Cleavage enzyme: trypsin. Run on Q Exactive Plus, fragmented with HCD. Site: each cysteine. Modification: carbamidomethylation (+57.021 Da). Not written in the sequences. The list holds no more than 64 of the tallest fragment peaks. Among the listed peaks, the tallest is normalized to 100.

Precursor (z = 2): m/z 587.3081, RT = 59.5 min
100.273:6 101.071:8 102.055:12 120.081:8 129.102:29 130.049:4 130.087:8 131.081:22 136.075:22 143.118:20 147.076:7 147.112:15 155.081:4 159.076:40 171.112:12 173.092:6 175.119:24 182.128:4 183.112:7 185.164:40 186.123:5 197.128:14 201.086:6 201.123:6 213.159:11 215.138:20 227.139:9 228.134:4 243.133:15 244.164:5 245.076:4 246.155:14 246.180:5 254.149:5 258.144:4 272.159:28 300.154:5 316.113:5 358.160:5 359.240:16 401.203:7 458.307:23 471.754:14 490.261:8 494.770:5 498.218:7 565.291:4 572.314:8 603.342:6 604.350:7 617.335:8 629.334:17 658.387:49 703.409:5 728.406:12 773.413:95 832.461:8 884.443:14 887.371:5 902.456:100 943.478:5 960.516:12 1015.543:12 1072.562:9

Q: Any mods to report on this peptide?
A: No, nothing to report.

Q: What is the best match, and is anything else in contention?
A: TGLEDAEVIAR
Confidence: 0.99

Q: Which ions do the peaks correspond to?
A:
m/z 175.12: y1
m/z 246.16: y2
m/z 359.24: y3
m/z 458.31: y4
m/z 658.39: y6
m/z 773.41: y7
m/z 902.46: y8
m/z 1015.54: y9
m/z 1072.56: y10
m/z 159.08: b2
m/z 272.16: b3
m/z 401.20: b4
m/z 884.44: y8-H2O
m/z 254.15: b3-H2O
m/z 498.22: b5-H2O
m/z 131.08: a2
m/z 244.16: a3
m/z 143.12: internal GL-CO
m/z 171.11: internal GL
m/z 173.09: internal AE-CO
m/z 185.16: internal VI-CO
m/z 201.09: internal AE
m/z 213.16: internal VI
m/z 215.14: internal LE-CO
m/z 243.13: internal LE
m/z 245.08: internal ED
m/z 300.15: internal GLE
m/z 316.11: internal EDA
m/z 358.16: internal LED
m/z 102.06: Imm-E

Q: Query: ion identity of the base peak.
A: At m/z 902.456 the ion is y8, which denotes the last 8 residues (EDAEVIAR), charge 1+.